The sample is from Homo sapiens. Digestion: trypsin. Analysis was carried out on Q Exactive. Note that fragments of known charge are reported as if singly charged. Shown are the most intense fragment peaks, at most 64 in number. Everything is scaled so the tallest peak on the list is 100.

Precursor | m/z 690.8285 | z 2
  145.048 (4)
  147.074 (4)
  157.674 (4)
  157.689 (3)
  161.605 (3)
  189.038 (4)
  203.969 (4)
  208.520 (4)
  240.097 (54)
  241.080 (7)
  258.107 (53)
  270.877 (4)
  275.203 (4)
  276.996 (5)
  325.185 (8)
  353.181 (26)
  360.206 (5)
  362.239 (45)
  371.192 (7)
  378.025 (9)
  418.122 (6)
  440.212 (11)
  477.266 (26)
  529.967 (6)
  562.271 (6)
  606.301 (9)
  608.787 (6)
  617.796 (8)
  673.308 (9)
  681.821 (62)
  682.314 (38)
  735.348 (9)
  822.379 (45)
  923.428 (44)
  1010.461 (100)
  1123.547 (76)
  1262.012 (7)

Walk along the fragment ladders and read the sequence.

In neutral form, the 2+ precursor at m/z 690.8285 has a mass of 1379.642 Da.

y ladder as read from the C-terminus, with water plus a proton (19.018) as the base:
y2 275.203: +256.185 = a mass that would fit K + K
y3 362.239: +87.036 = S
y4 477.266: +115.027 = a mass that would fit D
y5 606.301: +129.035 = E
y6 735.348: +129.047 = E
y7 822.379: +87.031 = S
y8 923.428: +101.049 = T
y9 1010.461: +87.033 = S
y10 1123.547: +113.086 = L/I
The whole peptide (MH+) lies 257.10 above the last y ion, matching a mass that would fit A + W, or E + Q

b ladder, starting at 1.007 for a proton, read from the N-terminus:
b2 258.107: +257.100 = a mass that would fit A + W, or E + Q
b3 371.192: +113.085 = L/I

Sequence with mass gaps: (257.100 Da)LSTSEE(115.027 Da)S(256.185 Da). L stands for leucine or isoleucine, which have the same mass.

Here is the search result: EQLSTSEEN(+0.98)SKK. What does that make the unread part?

Gap 257.100 -> EQ (257.101)
Gap 115.027 -> N(+0.98) (115.027)
Gap 256.185 -> KK (256.190)
Total: 1379.642 Da calculated, 1379.642 Da from the precursor.

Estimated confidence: 99%
Peak assignments:
* 240.10 = b2-H2O
* 241.08 = b2-NH3
* 258.11 = b2
* 275.20 = y2
* 353.18 = b3-H2O
* 362.24 = y3
* 371.19 = b3
* 440.21 = b4-H2O
* 477.27 = y4
* 562.27 = y10(2+)
* 606.30 = y5
* 617.80 = y11-NH3(2+)
* 681.82 = precursor-H2O(2+)
* 682.31 = precursor-NH3(2+)
* 735.35 = y6
* 822.38 = y7
* 923.43 = y8
* 1010.46 = y9
* 1123.55 = y10